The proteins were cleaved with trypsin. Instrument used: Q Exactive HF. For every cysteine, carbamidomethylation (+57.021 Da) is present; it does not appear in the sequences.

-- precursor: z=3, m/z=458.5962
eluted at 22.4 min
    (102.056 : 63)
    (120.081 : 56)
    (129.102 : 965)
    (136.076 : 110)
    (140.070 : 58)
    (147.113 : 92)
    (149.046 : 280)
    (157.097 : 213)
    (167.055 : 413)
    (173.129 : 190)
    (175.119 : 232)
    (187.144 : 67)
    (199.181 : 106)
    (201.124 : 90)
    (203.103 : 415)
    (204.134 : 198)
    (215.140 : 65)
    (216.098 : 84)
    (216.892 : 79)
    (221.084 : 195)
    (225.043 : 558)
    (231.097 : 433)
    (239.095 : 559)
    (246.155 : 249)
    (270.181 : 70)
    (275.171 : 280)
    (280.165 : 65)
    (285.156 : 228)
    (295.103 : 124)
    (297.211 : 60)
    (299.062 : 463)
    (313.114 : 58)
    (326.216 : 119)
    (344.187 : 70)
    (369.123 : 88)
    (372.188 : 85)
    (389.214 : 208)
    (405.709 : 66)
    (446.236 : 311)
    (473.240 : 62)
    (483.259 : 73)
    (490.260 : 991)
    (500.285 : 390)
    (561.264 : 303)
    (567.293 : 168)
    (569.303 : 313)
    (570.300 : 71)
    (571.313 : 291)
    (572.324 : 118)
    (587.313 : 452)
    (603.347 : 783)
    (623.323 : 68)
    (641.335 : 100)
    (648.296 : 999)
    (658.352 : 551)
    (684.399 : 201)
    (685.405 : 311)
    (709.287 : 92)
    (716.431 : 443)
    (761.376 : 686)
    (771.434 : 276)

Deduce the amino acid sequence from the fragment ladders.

With m/z 458.5962 and charge 3+, the precursor has a neutral mass of 1372.767 Da.

y ladder as read from the C-terminus, with water plus a proton (19.018) as the base:
y1 147.113: +128.095 = K
y2 204.134: +57.021 = G
y3 275.171: +71.037 = A
y4 389.214: +114.043 = N
y5 490.260: +101.046 = T
y6 603.347: +113.087 = L/I
y7 716.431: +113.084 = L/I
Last y ion to MH+: 657.34 = an unassigned stretch

We read the b series from the N-terminus, starting from a proton (1.007):
b ion 500.285: +499.278 = an unassigned stretch
b ion 587.313: +87.028 = S
b ion 658.352: +71.039 = A
b ion 771.434: +113.082 = L/I

That gives (499.278 Da)SALLTNAGK; these steps do not settle the rest. Mass does not tell L from I, so L stands for either.

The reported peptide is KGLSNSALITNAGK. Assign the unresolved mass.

KGLSN accounts for the 499.278 gap (calc. 499.275).
Total: 1372.767 Da calculated, 1372.767 Da from the precursor.

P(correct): 0.99
Fragment ions: 147.11 = y1, 204.13 = y2, 275.17 = y3, 389.21 = y4, 490.26 = y5, 603.35 = y6, 716.43 = y7, 500.29 = b5, 587.31 = b6, 658.35 = b7, 771.43 = b8, 129.10 = y1-18, 372.19 = y4-17, 473.24 = y5-17, 483.26 = b5-17, 569.30 = b6-18, 285.16 = b6-18(2+), 641.34 = b7-17